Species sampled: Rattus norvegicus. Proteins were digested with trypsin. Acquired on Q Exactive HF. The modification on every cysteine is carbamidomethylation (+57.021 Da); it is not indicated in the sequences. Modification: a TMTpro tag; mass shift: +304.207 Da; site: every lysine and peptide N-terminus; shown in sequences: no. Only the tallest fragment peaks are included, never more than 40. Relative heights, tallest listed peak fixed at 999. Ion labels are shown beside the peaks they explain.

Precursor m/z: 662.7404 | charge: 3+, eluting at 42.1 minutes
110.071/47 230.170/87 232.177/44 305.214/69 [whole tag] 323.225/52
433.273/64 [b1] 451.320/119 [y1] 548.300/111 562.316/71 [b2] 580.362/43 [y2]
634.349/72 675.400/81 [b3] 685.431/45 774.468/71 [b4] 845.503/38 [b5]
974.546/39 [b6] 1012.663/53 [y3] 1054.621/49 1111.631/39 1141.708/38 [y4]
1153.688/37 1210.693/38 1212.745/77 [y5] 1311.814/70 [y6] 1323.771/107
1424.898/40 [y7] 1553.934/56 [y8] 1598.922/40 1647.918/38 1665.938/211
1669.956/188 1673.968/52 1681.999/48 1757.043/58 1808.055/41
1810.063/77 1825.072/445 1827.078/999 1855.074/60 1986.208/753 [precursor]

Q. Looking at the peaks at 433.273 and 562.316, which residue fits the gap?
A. The observed gap, 129.043, agrees with the residue mass of glutamate (E), 129.043.

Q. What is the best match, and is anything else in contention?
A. QEIVAEKEK, 99%